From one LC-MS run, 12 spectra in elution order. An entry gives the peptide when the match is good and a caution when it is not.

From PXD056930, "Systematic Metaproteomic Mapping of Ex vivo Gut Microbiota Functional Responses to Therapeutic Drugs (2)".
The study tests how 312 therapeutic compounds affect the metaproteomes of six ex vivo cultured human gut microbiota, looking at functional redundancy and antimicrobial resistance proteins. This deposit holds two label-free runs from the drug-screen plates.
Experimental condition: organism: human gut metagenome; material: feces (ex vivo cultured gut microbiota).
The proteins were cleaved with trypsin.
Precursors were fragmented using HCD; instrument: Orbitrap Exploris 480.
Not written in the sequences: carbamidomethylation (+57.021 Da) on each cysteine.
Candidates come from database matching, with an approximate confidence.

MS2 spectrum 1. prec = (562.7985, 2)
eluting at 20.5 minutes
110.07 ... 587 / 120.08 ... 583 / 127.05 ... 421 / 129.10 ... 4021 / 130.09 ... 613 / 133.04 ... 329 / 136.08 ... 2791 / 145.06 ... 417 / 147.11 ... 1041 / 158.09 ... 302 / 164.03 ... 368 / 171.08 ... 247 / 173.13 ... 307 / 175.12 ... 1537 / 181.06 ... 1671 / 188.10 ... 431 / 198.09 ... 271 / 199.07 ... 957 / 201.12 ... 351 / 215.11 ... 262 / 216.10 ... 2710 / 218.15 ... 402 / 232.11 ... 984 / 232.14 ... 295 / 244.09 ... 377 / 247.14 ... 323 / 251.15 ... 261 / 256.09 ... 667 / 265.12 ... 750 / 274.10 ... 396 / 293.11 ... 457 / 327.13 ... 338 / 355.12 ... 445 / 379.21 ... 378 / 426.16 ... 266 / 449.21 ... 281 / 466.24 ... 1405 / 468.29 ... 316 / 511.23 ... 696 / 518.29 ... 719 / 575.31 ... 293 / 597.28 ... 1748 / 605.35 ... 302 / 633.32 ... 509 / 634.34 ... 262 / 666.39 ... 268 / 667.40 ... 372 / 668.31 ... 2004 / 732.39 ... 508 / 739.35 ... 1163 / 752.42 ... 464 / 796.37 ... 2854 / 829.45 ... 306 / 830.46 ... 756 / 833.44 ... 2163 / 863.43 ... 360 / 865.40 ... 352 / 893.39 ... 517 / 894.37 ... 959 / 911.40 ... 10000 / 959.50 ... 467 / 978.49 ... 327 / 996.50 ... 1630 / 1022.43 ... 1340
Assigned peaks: [(110.07, "imm H"), (120.08, "imm F"), (127.05, "b2-H2O"), (129.10, "y1-H2O"), (130.09, "y1-NH3"), (145.06, "b2"), (147.11, "y1"), (201.12, "y2-NH3"), (218.15, "y2"), (256.09, "b3-H2O"), (274.10, "b3"), (468.29, "y4"), (605.35, "y5"), (752.42, "y6")]
Best match: GSEVFHHLAK
Certainty: 90%
Other possibilities: nothing close
Likely also present: KYTVDLTER/2 at m/z 562.80, with y1 175.12, y4 518.29, y5 633.32, y6 732.39, y7 833.44, y8 996.50

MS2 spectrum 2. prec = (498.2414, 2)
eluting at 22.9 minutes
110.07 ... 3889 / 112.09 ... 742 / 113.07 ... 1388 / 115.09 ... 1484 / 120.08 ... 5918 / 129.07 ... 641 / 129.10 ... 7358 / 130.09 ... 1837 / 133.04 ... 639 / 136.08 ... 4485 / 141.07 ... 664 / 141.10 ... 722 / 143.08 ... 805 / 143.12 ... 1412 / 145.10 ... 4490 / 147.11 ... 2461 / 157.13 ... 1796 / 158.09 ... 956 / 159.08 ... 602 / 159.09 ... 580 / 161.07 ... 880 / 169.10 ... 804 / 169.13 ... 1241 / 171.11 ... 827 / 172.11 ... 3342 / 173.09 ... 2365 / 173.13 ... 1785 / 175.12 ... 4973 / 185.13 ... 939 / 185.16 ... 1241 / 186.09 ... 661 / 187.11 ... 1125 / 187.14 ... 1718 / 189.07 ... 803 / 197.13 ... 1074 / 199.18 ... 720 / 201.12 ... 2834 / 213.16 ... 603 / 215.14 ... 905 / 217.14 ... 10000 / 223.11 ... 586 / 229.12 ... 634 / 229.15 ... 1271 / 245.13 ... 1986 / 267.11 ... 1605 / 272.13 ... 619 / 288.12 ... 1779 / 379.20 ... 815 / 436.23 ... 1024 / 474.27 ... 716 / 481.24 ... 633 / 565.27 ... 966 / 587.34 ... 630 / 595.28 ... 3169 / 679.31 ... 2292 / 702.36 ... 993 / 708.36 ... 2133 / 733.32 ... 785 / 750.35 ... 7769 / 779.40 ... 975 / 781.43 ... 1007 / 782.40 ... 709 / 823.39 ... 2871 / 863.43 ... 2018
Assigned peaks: [(112.09, "imm R-NH3"), (120.08, "imm F"), (158.09, "y1-NH3"), (175.12, "y1"), (217.14, "a2"), (245.13, "b2"), (272.13, "y2-NH3"), (436.23, "y3"), (565.27, "y4"), (679.31, "y5"), (733.32, "y6-NH3"), (750.35, "y6"), (863.43, "y7")]
Best match: MLANEFNR isolated at M+1
Certainty: 99%
Other possibilities: nothing close

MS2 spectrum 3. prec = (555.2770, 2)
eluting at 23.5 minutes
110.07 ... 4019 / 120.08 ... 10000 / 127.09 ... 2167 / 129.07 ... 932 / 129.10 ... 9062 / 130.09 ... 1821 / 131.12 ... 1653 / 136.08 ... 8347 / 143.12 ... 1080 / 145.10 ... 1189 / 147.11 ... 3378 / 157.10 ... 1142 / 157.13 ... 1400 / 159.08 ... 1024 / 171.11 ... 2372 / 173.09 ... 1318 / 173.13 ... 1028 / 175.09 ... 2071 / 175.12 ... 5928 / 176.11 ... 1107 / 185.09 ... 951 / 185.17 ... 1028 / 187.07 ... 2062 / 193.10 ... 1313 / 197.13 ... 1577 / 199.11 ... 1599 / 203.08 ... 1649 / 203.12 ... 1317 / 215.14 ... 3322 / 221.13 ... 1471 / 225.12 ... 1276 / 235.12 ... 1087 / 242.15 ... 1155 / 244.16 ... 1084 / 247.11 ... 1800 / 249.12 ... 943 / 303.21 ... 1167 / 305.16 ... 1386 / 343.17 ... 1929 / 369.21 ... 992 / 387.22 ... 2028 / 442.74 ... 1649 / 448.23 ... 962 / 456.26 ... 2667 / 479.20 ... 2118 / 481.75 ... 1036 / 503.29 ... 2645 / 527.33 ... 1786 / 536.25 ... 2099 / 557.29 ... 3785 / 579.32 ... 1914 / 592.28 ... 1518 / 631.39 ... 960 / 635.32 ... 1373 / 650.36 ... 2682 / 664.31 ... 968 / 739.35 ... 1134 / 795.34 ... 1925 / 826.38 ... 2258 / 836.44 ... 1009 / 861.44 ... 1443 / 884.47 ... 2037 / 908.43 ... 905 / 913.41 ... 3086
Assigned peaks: [(120.08, "imm F"), (175.12, "y1"), (221.13, "a2"), (249.12, "b2"), (481.75, "y9++"), (503.29, "y5"), (631.39, "y6"), (861.44, "y8")]
Best match: FTDDKGASIR
Certainty: 75%
Other possibilities: nothing close

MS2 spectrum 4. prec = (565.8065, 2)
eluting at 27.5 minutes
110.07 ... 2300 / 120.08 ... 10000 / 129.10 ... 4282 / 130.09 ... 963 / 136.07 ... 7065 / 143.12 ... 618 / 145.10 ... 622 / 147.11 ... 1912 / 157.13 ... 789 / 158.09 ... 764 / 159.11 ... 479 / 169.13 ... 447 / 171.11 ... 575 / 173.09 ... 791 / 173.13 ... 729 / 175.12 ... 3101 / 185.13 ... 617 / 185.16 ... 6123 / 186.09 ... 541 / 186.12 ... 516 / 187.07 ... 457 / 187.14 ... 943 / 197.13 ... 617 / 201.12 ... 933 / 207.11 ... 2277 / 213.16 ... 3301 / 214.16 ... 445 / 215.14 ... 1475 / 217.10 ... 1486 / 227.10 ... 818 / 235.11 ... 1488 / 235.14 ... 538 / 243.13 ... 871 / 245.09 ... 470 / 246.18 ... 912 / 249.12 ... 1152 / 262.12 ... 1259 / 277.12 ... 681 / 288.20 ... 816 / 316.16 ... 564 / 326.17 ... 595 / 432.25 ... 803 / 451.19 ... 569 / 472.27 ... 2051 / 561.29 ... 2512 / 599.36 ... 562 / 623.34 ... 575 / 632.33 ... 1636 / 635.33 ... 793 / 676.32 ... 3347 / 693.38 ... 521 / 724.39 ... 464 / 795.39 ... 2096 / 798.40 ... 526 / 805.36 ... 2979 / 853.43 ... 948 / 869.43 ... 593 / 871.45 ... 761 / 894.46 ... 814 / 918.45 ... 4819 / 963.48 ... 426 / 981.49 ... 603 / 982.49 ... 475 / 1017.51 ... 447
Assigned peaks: [(158.09, "y1-NH3"), (175.12, "y1"), (185.16, "a2"), (213.16, "b2"), (214.16, "b2 iso1"), (288.20, "y2"), (561.29, "y5"), (676.32, "y6"), (805.36, "y7"), (918.45, "y8"), (1017.51, "y9")]
Best match: LVLEN[Deamidated]GSELR
Certainty: 99%
Other possibilities: nothing close

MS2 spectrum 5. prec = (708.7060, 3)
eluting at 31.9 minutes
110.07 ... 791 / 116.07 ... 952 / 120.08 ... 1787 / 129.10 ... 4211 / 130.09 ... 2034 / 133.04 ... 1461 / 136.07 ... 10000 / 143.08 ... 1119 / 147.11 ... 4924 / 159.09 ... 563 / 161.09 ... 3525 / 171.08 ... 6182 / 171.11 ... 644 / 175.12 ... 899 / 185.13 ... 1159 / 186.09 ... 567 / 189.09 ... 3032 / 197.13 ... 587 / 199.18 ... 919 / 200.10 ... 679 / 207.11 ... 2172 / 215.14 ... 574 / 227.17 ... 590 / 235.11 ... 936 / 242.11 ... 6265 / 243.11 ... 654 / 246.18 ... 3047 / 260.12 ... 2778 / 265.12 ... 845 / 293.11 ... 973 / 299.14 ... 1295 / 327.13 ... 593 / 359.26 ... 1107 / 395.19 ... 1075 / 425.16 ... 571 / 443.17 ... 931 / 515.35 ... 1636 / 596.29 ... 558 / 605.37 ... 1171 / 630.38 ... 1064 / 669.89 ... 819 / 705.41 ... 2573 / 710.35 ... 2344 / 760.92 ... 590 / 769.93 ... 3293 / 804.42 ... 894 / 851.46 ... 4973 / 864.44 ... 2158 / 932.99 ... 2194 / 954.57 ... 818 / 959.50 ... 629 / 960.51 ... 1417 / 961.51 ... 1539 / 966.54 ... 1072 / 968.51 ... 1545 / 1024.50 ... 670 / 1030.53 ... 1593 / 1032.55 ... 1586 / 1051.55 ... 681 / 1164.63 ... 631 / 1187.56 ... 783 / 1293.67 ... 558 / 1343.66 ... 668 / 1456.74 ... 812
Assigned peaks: [(129.10, "y1-H2O"), (130.09, "y1-NH3"), (136.07, "imm Y"), (147.11, "y1"), (161.09, "a2"), (171.08, "b2-H2O"), (189.09, "b2"), (207.11, "int AY-CO"), (235.11, "int AY"), (242.11, "b3-H2O"), (246.18, "y2"), (260.12, "b3"), (265.12, "int YE-CO"), (293.11, "int YE"), (359.26, "y3"), (515.35, "y5"), (605.37, "y11++"), (630.38, "y6"), (669.89, "y12++"), (705.41, "y13++"), (760.92, "y14-H2O++"), (769.93, "y14++"), (851.46, "y15++"), (932.99, "y16++"), (959.50, "y17-H2O++"), (968.51, "y17++")]
Best match: TSAYYEAEVRPQVN[Deamidated]GVLVK
Certainty: 99%
Other possibilities: nothing close

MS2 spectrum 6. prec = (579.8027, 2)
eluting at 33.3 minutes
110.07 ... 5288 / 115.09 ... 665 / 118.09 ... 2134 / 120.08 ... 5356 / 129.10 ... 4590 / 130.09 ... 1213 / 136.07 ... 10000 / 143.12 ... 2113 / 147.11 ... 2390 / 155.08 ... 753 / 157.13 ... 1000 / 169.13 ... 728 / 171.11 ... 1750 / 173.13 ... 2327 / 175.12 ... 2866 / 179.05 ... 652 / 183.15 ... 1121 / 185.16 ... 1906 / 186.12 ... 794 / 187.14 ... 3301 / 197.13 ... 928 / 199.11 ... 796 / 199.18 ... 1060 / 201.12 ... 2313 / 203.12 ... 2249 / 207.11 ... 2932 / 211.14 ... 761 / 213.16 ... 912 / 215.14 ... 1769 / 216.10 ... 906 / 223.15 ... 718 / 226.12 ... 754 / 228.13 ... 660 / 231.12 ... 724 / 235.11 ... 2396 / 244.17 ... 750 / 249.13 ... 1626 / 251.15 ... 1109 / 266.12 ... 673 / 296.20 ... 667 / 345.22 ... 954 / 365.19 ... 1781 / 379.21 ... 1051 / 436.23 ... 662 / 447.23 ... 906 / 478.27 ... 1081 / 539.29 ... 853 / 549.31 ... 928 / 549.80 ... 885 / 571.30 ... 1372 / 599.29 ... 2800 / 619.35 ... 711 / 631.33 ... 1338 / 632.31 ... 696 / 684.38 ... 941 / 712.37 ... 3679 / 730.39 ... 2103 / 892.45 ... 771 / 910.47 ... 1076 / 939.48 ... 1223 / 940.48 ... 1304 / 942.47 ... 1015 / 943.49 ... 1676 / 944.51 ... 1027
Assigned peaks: [(110.07, "imm H"), (118.09, "y1"), (136.07, "imm Y"), (207.11, "a2"), (231.12, "y2-H2O"), (235.11, "b2"), (249.13, "y2"), (365.19, "int VQH"), (379.21, "int QHI"), (436.23, "int AVQH"), (447.23, "y4"), (478.27, "int VQHI"), (571.30, "a5"), (599.29, "b5"), (684.38, "a6"), (712.37, "b6"), (910.47, "b8")]
Best match: YAVQHIPTMV
Certainty: 98%
Other possibilities: nothing close

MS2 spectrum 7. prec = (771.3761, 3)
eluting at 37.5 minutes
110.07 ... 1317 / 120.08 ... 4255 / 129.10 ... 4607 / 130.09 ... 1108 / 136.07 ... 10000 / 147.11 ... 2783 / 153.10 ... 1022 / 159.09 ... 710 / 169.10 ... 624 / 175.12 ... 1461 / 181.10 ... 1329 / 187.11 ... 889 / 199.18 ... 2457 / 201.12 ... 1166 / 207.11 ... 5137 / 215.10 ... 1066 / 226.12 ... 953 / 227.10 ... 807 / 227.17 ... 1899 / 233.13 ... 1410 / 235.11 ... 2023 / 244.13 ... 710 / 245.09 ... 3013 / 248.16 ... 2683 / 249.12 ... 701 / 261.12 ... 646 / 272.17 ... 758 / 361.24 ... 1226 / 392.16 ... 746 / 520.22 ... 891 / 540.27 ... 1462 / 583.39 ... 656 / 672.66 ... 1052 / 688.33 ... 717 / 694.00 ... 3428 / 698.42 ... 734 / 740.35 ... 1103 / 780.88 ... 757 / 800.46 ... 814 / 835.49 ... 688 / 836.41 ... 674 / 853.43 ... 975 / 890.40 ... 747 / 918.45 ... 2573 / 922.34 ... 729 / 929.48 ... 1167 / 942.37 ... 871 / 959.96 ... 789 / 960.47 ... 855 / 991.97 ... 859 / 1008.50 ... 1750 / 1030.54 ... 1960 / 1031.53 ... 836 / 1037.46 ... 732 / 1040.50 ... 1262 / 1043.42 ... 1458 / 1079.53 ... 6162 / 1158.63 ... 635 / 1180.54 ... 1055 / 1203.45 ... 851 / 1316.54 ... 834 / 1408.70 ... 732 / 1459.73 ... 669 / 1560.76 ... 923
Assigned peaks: [(110.07, "imm H"), (136.07, "imm Y"), (175.12, "y1"), (233.13, "a2"), (261.12, "b2"), (272.17, "y2"), (583.39, "y5"), (698.42, "y6"), (960.47, "y17-H2O++"), (1408.70, "y12")]
Best match: PYNEETGITEDDIHDVVLPR
Certainty: 75%
Other possibilities: nothing close

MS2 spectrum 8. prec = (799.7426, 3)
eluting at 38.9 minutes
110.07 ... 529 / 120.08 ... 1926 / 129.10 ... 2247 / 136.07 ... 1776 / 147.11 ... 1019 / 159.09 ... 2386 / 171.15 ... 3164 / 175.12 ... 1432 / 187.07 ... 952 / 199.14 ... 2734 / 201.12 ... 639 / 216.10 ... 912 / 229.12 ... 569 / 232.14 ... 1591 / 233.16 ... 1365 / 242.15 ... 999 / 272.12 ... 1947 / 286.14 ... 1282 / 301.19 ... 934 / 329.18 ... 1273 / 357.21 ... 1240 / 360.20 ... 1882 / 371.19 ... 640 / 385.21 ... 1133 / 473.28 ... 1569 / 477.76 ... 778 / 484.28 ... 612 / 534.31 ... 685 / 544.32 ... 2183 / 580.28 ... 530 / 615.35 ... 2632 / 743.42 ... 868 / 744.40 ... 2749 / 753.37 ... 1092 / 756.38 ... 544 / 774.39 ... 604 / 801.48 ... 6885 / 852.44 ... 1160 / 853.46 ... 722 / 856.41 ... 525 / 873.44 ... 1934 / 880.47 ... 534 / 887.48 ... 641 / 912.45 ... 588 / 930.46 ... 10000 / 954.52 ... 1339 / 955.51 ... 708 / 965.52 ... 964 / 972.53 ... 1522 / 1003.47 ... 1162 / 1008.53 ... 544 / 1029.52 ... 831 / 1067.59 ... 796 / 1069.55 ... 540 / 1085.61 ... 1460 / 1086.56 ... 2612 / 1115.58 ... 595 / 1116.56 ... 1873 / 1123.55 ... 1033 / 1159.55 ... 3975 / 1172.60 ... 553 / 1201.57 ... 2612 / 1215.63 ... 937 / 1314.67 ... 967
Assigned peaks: [(110.07, "imm H"), (120.08, "imm F"), (159.09, "imm W"), (175.12, "y1"), (233.16, "a2"), (743.42, "y7"), (856.41, "b15++"), (880.47, "y8"), (1008.53, "y9"), (1116.56, "y20-H2O++"), (1123.55, "y10")]
Best match: FIWNTQGNTLVN[Deamidated]QHGGVNQIR
Certainty: 75%
Other possibilities: nothing close

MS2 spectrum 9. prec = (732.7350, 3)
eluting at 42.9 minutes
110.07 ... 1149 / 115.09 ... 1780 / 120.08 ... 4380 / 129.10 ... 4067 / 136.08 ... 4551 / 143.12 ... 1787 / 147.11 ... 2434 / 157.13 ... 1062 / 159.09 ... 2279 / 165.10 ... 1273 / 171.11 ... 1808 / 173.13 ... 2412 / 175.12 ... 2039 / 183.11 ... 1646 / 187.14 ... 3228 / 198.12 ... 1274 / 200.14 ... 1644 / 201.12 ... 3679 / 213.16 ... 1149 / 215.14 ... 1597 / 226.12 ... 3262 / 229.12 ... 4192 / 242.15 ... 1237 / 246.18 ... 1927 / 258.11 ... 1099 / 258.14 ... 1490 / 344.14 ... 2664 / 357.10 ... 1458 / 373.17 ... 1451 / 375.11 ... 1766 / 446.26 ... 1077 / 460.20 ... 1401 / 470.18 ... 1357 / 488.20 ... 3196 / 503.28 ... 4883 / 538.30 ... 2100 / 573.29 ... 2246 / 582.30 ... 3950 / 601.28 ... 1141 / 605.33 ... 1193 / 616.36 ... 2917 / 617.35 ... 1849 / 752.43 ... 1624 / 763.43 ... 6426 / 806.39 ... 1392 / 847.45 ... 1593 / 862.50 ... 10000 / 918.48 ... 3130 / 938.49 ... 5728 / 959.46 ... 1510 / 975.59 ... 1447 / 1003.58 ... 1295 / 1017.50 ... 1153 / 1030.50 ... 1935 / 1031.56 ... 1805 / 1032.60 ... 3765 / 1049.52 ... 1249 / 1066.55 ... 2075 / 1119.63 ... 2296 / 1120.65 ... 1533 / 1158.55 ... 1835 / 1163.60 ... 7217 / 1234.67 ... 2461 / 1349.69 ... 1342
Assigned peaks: [(136.08, "imm Y"), (175.12, "y1"), (538.30, "y4"), (582.30, "y10++"), (605.33, "b5"), (752.43, "y6"), (847.45, "b7"), (918.48, "b8"), (938.49, "y8"), (1003.58, "a9"), (1031.56, "b9"), (1049.52, "y9-NH3"), (1066.55, "y9"), (1163.60, "y10")]
Best match: YKAELIEAIPQGETISLYR isolated at M+2
Certainty: 99%
Other possibilities: nothing close

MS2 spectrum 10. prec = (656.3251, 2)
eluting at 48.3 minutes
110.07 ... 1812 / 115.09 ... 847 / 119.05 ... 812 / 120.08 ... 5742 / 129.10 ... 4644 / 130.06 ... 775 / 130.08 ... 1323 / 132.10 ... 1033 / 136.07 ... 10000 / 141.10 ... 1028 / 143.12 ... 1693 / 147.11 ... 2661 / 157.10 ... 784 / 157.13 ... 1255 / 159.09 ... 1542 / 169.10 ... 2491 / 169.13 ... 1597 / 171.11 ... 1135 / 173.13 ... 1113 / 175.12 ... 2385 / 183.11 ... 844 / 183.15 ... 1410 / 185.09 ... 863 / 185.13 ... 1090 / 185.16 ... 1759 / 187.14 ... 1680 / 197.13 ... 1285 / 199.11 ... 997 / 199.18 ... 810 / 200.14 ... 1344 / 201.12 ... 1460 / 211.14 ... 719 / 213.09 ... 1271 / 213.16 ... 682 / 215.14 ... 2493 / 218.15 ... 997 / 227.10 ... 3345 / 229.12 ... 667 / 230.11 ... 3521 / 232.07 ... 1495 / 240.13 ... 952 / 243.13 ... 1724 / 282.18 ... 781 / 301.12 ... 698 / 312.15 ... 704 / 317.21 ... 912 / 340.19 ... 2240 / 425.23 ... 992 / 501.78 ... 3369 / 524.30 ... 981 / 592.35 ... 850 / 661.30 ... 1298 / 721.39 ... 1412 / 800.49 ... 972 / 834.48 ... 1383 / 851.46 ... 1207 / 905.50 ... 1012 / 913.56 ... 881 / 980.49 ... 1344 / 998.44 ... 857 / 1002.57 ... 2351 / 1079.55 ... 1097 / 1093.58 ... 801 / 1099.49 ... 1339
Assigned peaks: [(110.07, "imm H"), (120.08, "imm F"), (132.10, "y1"), (136.07, "imm Y"), (301.12, "b2"), (661.30, "b5")]
Best match: YHNFVLENYL
Certainty: 15%
Other possibilities: SLLEAHSDFHR (10%)

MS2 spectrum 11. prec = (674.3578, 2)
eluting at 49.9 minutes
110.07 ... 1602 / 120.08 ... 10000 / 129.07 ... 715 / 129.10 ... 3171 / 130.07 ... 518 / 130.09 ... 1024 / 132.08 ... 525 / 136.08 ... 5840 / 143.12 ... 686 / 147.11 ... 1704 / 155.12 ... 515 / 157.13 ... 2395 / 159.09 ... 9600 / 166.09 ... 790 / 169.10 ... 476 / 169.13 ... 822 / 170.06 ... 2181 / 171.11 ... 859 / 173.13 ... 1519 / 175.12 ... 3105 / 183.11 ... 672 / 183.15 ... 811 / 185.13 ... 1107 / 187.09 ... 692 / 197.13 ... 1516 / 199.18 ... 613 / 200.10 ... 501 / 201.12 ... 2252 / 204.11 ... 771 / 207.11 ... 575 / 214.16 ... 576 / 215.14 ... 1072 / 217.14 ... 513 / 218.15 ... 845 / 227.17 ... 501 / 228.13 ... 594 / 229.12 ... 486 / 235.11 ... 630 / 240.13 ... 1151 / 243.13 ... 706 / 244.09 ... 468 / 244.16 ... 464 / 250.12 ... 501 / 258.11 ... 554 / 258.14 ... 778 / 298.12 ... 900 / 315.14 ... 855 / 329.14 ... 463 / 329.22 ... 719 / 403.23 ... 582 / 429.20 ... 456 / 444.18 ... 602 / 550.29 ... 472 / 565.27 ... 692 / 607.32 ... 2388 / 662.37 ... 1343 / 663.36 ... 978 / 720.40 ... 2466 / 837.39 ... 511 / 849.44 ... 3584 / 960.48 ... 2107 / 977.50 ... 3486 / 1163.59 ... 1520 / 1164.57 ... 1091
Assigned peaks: [(120.08, "imm F"), (143.12, "int LG-CO"), (157.13, "a2"), (159.09, "imm W"), (171.11, "int LG"), (175.12, "y1"), (185.13, "b2"), (201.12, "int VE-CO"), (215.14, "int EL-CO"), (229.12, "int VE"), (243.13, "int EL"), (258.11, "int QE"), (315.14, "int WQ"), (403.23, "y3"), (550.29, "y4"), (607.32, "y5"), (720.40, "y6"), (849.44, "y7"), (960.48, "y8-NH3"), (977.50, "y8"), (1163.59, "y9")]
Best match: ALWQELGFVER
Certainty: 99%
Other possibilities: nothing close

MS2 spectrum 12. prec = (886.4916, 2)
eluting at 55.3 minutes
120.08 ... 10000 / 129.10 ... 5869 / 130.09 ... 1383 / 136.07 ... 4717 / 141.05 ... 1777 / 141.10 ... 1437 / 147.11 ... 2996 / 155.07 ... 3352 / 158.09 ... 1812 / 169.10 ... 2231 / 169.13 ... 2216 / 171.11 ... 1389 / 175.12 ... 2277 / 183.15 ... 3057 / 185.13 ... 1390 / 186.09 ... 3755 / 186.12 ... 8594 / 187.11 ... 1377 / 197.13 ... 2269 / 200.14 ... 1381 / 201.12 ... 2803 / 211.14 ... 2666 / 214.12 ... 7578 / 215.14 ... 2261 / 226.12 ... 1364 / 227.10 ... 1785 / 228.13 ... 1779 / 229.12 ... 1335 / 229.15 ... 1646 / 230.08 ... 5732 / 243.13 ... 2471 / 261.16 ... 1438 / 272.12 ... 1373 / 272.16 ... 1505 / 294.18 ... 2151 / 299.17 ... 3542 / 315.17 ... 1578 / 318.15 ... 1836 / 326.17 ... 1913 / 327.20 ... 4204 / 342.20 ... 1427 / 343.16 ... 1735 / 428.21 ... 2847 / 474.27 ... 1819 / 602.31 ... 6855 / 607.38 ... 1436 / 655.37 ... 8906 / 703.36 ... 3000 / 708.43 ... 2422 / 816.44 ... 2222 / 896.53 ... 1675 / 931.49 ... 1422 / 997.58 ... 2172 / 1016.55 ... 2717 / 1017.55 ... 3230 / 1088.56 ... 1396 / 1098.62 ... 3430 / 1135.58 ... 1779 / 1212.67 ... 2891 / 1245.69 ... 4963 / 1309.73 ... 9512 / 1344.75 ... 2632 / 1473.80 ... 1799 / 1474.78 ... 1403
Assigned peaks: [(120.08, "imm F"), (158.09, "a2"), (186.09, "b2"), (211.14, "y2-H2O"), (229.15, "y2"), (299.17, "b3"), (342.20, "int LEV"), (428.21, "b4"), (896.53, "y8"), (997.58, "y9"), (1098.62, "y10"), (1245.69, "y11"), (1344.75, "y12"), (1473.80, "y13")]
Best match: NALEVFTTALNNVRPL
Certainty: 99%
Other possibilities: nothing close